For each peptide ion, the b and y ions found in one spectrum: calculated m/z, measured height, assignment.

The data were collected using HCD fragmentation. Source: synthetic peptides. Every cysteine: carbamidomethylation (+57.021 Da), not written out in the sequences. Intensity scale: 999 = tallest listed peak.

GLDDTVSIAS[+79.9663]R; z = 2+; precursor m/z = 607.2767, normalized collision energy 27
[171.113,559] = b2
[175.119,400] = y1
[286.140,440] = b3
[401.167,200] = b4
[413.154,130] = y3
[502.214,490] = b5
[601.283,170] = b6
[613.271,999] = y5
[712.339,450] = y6
[813.387,320] = y7
[928.414,380] = y8
[1043.441,599] = y9

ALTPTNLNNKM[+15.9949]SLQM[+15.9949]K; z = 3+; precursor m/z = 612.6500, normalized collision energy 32
[147.113,90] = y1
[185.128,879] = b2
[286.176,340] = b3
[294.148,250] = y2
[385.183,40] = y6 2+
[422.207,70] = y3
[449.230,50] = y7 2+
[506.252,60] = y8 2+
[535.291,70] = y4
[563.273,70] = y9 2+
[619.815,100] = y10 2+
[622.323,200] = y5
[676.837,190] = y11 2+
[727.361,380] = y12 2+
[769.358,180] = y6
[775.887,999] = y13 2+
[826.411,500] = y14 2+
[897.453,50] = y7
[1011.496,50] = y8
[1125.539,70] = y9
[1238.623,30] = y10

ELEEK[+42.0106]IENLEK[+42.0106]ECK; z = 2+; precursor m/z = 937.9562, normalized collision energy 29
[147.113,90] = y1
[243.134,240] = b2
[307.143,370] = y2
[372.177,160] = b3
[436.186,230] = y3
[501.219,80] = b4
[606.292,450] = y4
[671.325,240] = b5
[687.850,30] = y10 2+
[735.334,320] = y5
[784.409,70] = b6
[848.418,220] = y6
[962.461,380] = y7
[1091.504,999] = y8
[1140.578,30] = b9
[1204.588,649] = y9
[1374.693,170] = y10
[1503.736,100] = y11

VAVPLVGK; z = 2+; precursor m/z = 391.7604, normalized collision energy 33
[147.113,140] = y1
[171.113,759] = b2
[204.134,230] = y2
[257.173,180] = y5 2+
[270.181,50] = b3
[303.203,509] = y3
[367.234,70] = b4
[416.287,130] = y4
[480.318,30] = b5
[513.340,999] = y5
[612.408,230] = y6
[683.445,160] = y7

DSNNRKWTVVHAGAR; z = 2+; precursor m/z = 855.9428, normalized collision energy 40
[175.119,849] = y1
[203.066,80] = b2
[246.156,70] = y2
[303.178,270] = y3
[317.109,70] = b3
[374.215,410] = y4
[431.152,70] = b4
[501.741,50] = b8 2+
[511.274,490] = y5
[551.275,90] = b9 2+
[587.253,230] = b5
[610.342,390] = y6
[640.870,90] = y11 2+
[669.339,200] = b11 2+
[697.892,90] = y12 2+
[704.858,100] = b12 2+
[709.410,330] = y7
[715.348,160] = b6
[733.368,70] = b13 2+
[754.913,40] = y13 2+
[768.887,40] = b14 2+
[798.429,999] = y14 2+
[810.458,719] = y8
[901.427,50] = b7
[996.537,899] = y9
[1002.475,90] = b8
[1101.544,140] = b9
[1124.632,599] = y10
[1200.612,190] = b10

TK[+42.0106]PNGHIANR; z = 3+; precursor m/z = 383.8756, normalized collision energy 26
[175.119,50] = y1
[272.160,150] = b2
[289.162,20] = y2
[305.675,80] = y5 2+
[334.185,60] = y6 2+
[339.172,20] = b6 2+
[360.199,200] = y3
[391.207,170] = y7 2+
[439.733,999] = y8 2+
[473.283,230] = y4
[524.786,60] = y9 2+
[610.342,60] = y5
[667.363,190] = y6
[781.406,170] = y7

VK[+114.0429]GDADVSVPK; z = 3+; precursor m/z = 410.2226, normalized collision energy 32
[147.113,90] = y1
[244.166,999] = y2
[342.214,80] = b2
[343.234,70] = y3
[399.235,20] = b3
[430.266,280] = y4
[514.262,50] = b4
[529.334,70] = y5
[585.299,80] = b5
[644.361,20] = y6
[700.326,230] = b6

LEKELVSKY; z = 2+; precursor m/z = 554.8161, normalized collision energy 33
[182.081,729] = y1
[243.134,789] = b2
[310.176,480] = y2
[371.229,240] = b3
[397.208,729] = y3
[433.753,809] = y7 2+
[496.277,320] = y4
[498.274,250] = y8 2+
[500.271,539] = b4
[609.361,410] = y5
[613.356,350] = b5
[712.424,410] = b6
[738.403,589] = y6
[799.456,270] = b7
[866.498,999] = y7
[927.551,60] = b8
[995.541,390] = y8

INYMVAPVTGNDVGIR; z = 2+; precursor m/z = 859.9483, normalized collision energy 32
[175.119,60] = y1
[228.134,350] = b2
[345.224,30] = y3
[391.198,390] = b3
[444.293,150] = y4
[514.280,50] = y10 2+
[522.238,60] = b4
[549.799,10] = y11 2+
[559.320,10] = y5
[621.307,40] = b5
[692.344,30] = b6
[730.384,60] = y7
[831.432,100] = y8
[930.500,30] = y9
[1027.553,999] = y10
[1098.590,589] = y11
[1197.659,240] = y12
[1328.699,80] = y13
[1491.762,30] = y14

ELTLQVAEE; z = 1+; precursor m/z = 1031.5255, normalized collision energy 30
[148.060,258] = y1
[243.134,827] = b2
[344.182,999] = b3
[457.266,534] = b4
[585.324,810] = b5
[684.393,448] = b6

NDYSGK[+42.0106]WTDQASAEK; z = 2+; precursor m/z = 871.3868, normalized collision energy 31
[147.113,100] = y1
[230.077,569] = b2
[276.155,80] = y2
[347.193,140] = y3
[393.140,460] = b3
[434.225,310] = y4
[480.173,100] = b4
[505.262,210] = y5
[537.194,30] = b5
[633.320,220] = y6
[707.299,90] = b6
[748.347,280] = y7
[756.852,20] = y13 2+
[849.395,659] = y8
[893.379,40] = b7
[1035.474,999] = y9
[1205.580,170] = y10
[1262.601,430] = y11
[1349.633,470] = y12
[1512.697,50] = y13

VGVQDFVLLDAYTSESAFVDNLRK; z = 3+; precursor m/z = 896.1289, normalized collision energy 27
[147.113,65] = y1
[157.097,195] = b2
[256.166,282] = b3
[303.214,65] = y2
[384.224,304] = b4
[416.298,22] = y3
[499.251,326] = b5
[525.291,43] = y9 2+
[530.341,261] = y4
[633.328,43] = y11 2+
[645.368,282] = y5
[646.320,282] = b6
[683.852,109] = y12 2+
[744.436,195] = y6
[745.388,195] = b7
[765.383,87] = y13 2+
[800.902,195] = y14 2+
[858.415,391] = y15 2+
[891.505,282] = y7
[914.957,608] = y16 2+
[962.542,152] = y8
[971.499,999] = y17 2+
[1021.034,565] = y18 2+
[1049.574,304] = y9
[1086.583,65] = b10
[1094.568,282] = y19 2+
[1152.081,478] = y20 2+
[1157.620,43] = b11
[1178.616,109] = y10
[1216.111,174] = y21 2+
[1265.648,217] = y11
[1294.156,43] = y23 2+
[1320.683,22] = b12
[1366.696,282] = y12
[1529.759,109] = y13
[1600.797,87] = y14
[1715.823,65] = y15